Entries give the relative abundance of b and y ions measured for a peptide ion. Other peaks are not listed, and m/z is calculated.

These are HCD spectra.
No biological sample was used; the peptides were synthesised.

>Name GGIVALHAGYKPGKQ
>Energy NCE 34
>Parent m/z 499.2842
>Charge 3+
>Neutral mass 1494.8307
mass/charge & RA % & label \\
115.050 & 6.6 & b2+ \\
147.076 & 8.1 & y1+ \\
215.126 & 3.2 & y4++ \\
228.134 & 46.9 & b3+ \\
275.171 & 5.9 & y2+ \\
327.203 & 5.2 & b4+ \\
332.193 & 3.8 & y3+ \\
398.240 & 2.1 & b5+ \\
424.735 & 2.1 & y8++ \\
429.246 & 54.8 & y4+ \\
493.264 & 100.0 & y9++ \\
549.806 & 25.9 & y10++ \\
557.341 & 5.5 & y5+ \\
585.325 & 56.9 & y11++ \\
634.859 & 71.4 & y12++ \\
648.383 & 0.8 & b7+ \\
691.401 & 4.8 & y13++ \\
720.404 & 3.8 & y6+ \\
777.425 & 32.7 & y7+ \\
848.462 & 44.7 & y8+ \\
985.521 & 11.2 & y9+ \\
1098.605 & 2.1 & y10+ \\
$$$$

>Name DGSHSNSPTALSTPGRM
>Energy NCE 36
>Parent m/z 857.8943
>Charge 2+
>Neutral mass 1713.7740
mass/charge & RA % & label \\
173.056 & 3.5 & b2+ \\
260.088 & 2.6 & b3+ \\
306.159 & 2.7 & y2+ \\
363.181 & 4.9 & y3+ \\
397.147 & 56.0 & b4+ \\
460.234 & 77.3 & y4+ \\
484.179 & 38.1 & b5+ \\
515.771 & 0.9 & y10++ \\
561.281 & 22.5 & y5+ \\
598.222 & 20.8 & b6+ \\
648.313 & 51.6 & y6+ \\
685.254 & 36.7 & b7+ \\
728.354 & 25.6 & y14++ \\
761.397 & 28.7 & y7+ \\
771.870 & 2.7 & y15++ \\
783.369 & 6.7 & b16++ \\
800.381 & 9.1 & y16++ \\
832.435 & 17.8 & y8+ \\
883.354 & 3.0 & b9+ \\
933.482 & 11.7 & y9+ \\
954.391 & 7.4 & b10+ \\
1030.535 & 100.0 & y10+ \\
1067.475 & 6.5 & b11+ \\
1117.567 & 38.9 & y11+ \\
1154.507 & 2.1 & b12+ \\
1231.610 & 35.8 & y12+ \\
1255.555 & 1.1 & b13+ \\
1318.642 & 46.2 & y13+ \\
$$$$

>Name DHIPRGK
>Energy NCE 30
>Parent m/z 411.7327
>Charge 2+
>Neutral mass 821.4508
mass/charge & RA % & label \\
147.113 & 5.9 & y1+ \\
253.093 & 100.0 & b2+ \\
338.680 & 6.2 & b6++ \\
354.219 & 19.2 & y6++ \\
366.177 & 22.2 & b3+ \\
457.288 & 99.7 & y4+ \\
570.372 & 38.1 & y5+ \\
$$$$